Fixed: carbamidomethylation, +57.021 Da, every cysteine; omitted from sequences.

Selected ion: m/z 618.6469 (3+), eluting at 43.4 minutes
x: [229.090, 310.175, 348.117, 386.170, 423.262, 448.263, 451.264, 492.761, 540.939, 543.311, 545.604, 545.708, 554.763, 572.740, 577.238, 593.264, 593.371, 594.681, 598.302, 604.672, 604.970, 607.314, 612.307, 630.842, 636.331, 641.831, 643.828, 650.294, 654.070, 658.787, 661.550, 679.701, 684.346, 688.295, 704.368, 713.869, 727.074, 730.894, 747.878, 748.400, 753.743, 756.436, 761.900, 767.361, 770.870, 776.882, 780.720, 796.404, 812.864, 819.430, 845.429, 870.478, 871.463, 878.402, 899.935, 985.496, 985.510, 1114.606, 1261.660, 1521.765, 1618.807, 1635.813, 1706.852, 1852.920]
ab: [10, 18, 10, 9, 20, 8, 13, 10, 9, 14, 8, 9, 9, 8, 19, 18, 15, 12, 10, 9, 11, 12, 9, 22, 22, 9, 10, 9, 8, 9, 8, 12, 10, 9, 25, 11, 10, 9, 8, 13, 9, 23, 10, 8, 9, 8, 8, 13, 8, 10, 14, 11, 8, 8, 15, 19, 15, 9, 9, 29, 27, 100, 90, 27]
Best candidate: FANNFFKDNYAVIYK
Reliability: 0.99
Precursor mass error: +2.2 ppm
Matched intensity: 45%
Bonds covered: 11 of 14
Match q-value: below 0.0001
Measured neutral mass: 1852.919 Da
Residues whose order the peaks leave open: F6-K7, A11-V12, Y14-K15
Ions assigned:
1635.81,y13
1706.85,y14
1521.77,y12
1618.81,y13-NH3
704.37,y11 2+
756.44,y6
630.84,y10 2+
423.26,y3
985.50,y8
577.24,b5-NH3
310.18,y2
593.37,y5
845.43,y14-NH3 2+
870.48,y7

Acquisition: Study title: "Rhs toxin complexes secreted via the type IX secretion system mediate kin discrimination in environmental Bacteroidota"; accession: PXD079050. The sample originates from Chryseobacterium nematophagum. Conditions of this sample: material: culture supernatant (secreted proteins); time: overnight culture; extract: TCA precipitation. Digestion protease: trypsin. Which instrument? timsTOF HT.